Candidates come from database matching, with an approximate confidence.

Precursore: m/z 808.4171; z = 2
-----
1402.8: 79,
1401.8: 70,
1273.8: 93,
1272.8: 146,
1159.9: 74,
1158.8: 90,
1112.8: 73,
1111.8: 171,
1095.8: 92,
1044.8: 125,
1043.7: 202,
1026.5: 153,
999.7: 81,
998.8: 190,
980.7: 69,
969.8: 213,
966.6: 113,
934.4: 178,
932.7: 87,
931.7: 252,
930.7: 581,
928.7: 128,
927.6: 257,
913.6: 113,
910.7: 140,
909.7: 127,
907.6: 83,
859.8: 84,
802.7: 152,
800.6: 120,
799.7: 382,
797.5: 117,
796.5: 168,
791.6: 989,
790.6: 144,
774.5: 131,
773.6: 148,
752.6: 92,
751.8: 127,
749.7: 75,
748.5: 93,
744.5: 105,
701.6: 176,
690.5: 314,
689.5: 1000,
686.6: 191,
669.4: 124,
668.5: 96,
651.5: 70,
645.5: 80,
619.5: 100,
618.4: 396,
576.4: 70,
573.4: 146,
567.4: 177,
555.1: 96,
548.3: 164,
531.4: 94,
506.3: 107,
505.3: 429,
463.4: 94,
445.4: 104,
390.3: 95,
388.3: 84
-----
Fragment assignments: y3 (390.3), y4 (505.3), y5 (618.4), y6 (689.5), y7 (802.7), y8 (930.7), y9 (1043.7), y10 (1158.8), y11 (1272.8), y12 (1401.8), y12++ (701.6), b5 (573.4), b6 (686.6), b8 (927.6), b9 (998.8), b10 (1111.8), y8-NH3 (913.6), b6-H2O (668.5), b6-NH3 (669.4), b7-H2O (796.5), b8-H2O (909.7), b8-NH3 (910.7), b9-H2O (980.7), precursor-H2O++ (799.7), y4 isotope (506.3), y5 isotope (619.5), y6 isotope (690.5), b8 isotope (928.7), y8 isotope (931.7), b9 isotope (999.7), y9 isotope (1044.8), b10 isotope (1112.8), y10 isotope (1159.9), y11 isotope (1273.8)
Potential peptides: {"ITENDIQIALDD[+57.0215]AK": 0.55, "ITENDIQIALD[+57.0215]DAK": 0.15}

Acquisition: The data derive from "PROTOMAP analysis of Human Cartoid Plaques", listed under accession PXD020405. Species sampled: Homo sapiens. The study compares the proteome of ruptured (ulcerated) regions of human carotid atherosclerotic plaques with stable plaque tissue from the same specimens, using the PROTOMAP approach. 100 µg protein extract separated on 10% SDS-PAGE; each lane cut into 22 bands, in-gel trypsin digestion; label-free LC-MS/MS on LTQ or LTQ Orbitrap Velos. Sample details: material: carotid atherosclerotic plaque tissue; clinical group: carotid atherosclerosis; method: SDS-PAGE in-gel tryptic digest, label-free LC-MS/MS; fraction: gel band 1. The protein sample was treated with trypsin for digestion. Which fragmentation method? CID. Low-resolution MS/MS; allow 0.5 m/z on fragment masses.